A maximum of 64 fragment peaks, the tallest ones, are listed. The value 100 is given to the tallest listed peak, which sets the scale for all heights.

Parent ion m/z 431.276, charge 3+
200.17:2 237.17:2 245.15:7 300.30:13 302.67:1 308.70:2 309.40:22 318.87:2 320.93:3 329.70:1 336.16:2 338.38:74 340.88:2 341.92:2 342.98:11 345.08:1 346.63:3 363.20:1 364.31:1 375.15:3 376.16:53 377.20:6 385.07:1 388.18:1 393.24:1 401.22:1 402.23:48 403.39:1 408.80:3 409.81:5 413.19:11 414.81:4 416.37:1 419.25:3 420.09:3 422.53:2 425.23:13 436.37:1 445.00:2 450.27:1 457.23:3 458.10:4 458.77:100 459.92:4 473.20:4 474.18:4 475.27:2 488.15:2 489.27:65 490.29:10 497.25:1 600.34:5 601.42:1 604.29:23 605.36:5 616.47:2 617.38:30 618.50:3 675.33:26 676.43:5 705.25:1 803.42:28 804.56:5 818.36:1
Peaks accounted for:
- 376.16: y1
- 489.27: y2
- 245.15: y2 2+
- 617.38: y3
- 309.40: y3 2+
- 457.23: b2
- 604.29: b3
- 675.33: b4
- 338.38: b4 2+
- 803.42: b5
- 402.23: b5 2+
- 458.77: b6 2+
- 600.34: y3-NH3
- 425.23: precursor-H2O 3+
- 377.20: y1 M+1
- 490.29: y2 M+1
- 601.42: y3-NH3 M+1
- 605.36: b3 M+1
- 618.50: y3 M+1
- 676.43: b4 M+1
- 804.56: b5 M+1
Putative peptide: [+229.1629]-LNFAQLK[+229.1629]
Est. probability: 85%
Calculated mass: 1290.8066 Da | Explained intensity: 81% | Order taken from the database: L1-N2

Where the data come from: The study covers Homo sapiens and Mus musculus. Sample details: material: hippocampus; tmt channels: Ubqln2 knockout and wild type littermates mixed; method: TMT10-plex SPS-MS3, Orbitrap Fusion; fraction: 11. Enzyme: trypsin. The data were collected using CID fragmentation. The fragment scans are low resolution (about ±0.5 m/z).